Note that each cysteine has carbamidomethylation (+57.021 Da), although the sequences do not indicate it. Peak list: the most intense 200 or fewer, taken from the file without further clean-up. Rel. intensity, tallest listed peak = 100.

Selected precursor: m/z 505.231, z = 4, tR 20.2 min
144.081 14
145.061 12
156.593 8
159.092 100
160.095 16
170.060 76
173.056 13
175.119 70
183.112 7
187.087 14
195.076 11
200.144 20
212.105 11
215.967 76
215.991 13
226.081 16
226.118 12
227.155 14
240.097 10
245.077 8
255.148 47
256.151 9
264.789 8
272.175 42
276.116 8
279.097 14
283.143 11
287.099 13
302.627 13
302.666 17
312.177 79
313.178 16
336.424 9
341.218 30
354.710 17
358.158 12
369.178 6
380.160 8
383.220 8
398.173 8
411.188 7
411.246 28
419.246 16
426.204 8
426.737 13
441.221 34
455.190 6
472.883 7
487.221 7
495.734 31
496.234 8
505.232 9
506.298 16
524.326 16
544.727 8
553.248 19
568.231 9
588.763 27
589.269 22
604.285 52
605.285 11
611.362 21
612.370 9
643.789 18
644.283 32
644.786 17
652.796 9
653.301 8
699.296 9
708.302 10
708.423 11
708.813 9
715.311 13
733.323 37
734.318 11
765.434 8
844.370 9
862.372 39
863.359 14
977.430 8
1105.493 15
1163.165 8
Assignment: WLDGNQQADKEEYEHR [very strong]
Modified residues: none | Elemental formula: C86H124N26O31 | Bonds covered: 10 of 15 | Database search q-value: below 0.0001 | Protein match: Heat shock 70 kDa protein 4 (EmuJ_001085400, A0A068YEZ5) | Protein positions: 581-596 | Species: Echinococcus multilocularis
Fragment assignments: 145.061 int. DG-CO | 156.593 y2^2+ | 159.092 imm W | 160.095 imm W M+1 | 173.056 int. DG | 175.119 y1 | 212.105 y3-H2O^2+ | 272.175 a2 | 287.099 int. DGN | 312.177 y2 | 313.178 y2 M+1 | 358.158 y5-H2O^2+ | 441.221 y3 | 487.221 y7-NH3^2+ | 495.734 y7^2+ | 496.234 y7^2+ M+1 | 505.232 p^4+ | 544.727 y8-NH3^2+ | 553.248 y8^2+ | 588.763 y9^2+ | 589.269 y9^2+ M+1 | 604.285 y4 | 605.285 y4 M+1 | 643.789 y10-H2O^2+ | 644.283 y10-NH3^2+ | 644.786 y10-NH3^2+ M+1 | 652.796 y10^2+ | 653.301 y10^2+ M+1 | 699.296 b12-NH3^2+ | 708.302 y11-NH3^2+ | 715.311 y5-H2O | 733.323 y5 | 844.370 y6-H2O | 862.372 y6 | 1105.493 y8

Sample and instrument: Species of origin: Echinococcus multilocularis. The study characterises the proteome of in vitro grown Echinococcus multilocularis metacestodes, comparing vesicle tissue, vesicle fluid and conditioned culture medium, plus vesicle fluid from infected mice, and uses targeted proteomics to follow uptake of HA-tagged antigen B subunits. Recorded for this sample: material: metacestode vesicle tissue; method: nanoLC C18, Q Exactive, data-dependent label-free. The proteins had been digested by trypsin. The fragments were produced by HCD.